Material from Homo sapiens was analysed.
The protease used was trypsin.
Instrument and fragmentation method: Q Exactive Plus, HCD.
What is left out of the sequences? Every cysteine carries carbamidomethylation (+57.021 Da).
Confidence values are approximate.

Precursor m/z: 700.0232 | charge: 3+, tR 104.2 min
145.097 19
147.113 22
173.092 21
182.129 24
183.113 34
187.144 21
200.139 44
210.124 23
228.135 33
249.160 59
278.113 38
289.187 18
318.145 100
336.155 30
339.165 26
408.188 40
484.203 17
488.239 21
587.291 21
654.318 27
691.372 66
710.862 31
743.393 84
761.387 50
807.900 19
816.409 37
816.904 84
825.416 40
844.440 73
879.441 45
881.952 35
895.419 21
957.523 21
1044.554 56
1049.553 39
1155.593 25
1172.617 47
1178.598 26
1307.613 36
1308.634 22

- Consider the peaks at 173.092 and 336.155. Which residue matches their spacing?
  The spacing comes out at 163.063. That corresponds to tyrosine (Y), residue mass 163.063.

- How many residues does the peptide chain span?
  It has 19 residues.

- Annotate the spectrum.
  m/z 147.113: y1+ +K
m/z 289.187: y3+ +AA
m/z 145.097: y3++
m/z 879.441: y8+
m/z 1049.553: y10+ +GI
m/z 1178.598: y11+ +E
m/z 654.318: y12++ +E
m/z 710.862: y13++ +I
m/z 761.387: y14++ +T
m/z 825.416: y15++ +Q
m/z 881.952: y16++ +I
m/z 173.092: b2+ +AT
m/z 336.155: b3+ +Y
m/z 200.139: y2-H2O+
m/z 816.409: y15-H2O++
m/z 816.904: y15-NH3++
m/z 318.145: b3-H2O+
m/z 228.135: int. IN

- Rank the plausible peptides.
  1. ATYIQTIEEGINTHTHAAK [99%]